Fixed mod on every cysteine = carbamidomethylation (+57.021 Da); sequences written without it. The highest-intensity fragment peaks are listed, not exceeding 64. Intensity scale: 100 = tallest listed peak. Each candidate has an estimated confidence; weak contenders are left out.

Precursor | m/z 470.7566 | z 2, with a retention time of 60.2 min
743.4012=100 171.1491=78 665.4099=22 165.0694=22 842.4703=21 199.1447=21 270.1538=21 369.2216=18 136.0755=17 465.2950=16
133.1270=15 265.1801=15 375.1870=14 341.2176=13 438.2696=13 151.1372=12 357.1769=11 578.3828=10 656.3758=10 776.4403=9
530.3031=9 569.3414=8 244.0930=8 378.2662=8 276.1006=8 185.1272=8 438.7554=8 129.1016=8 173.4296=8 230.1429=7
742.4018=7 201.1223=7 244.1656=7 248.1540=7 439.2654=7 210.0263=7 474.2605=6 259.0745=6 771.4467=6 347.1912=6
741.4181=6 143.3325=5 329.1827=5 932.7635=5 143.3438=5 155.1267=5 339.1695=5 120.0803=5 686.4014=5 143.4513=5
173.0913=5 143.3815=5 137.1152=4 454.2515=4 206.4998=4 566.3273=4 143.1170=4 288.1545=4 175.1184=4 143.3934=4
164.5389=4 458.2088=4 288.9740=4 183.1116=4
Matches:
* M(ox)QSLSLNK(+4) | confident
Mods: oxidation on M1 and a SILAC label on K8 | Calculated mass: 939.4997 Da | Error: -1.1 ppm | Cleavages seen: 6 of 7 | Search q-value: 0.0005 | Species: Homo sapiens | Order taken from the database: M1-Q2
Peaks accounted for:
133.1270 y1-H2O
151.1372 y1
248.1540 y2-NH3
259.0745 b2-NH3
265.1801 y2
276.1006 b2
378.2662 y3
438.7554 precursor-CH4SO++
458.2088 b4-H2O
465.2950 y4
578.3828 y5
665.4099 y6
776.4403 y7-NH3

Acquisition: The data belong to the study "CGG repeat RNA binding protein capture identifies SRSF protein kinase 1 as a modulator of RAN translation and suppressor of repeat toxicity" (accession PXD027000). The sample material stems from Homo sapiens. Sample conditions: strain: HEK293T; material: cells; extract: FLAG pull-down of PP7-tagged RNA. Protease for the digest: trypsin. The mass spectrometer used was Orbitrap Fusion, with HCD as the fragmentation method.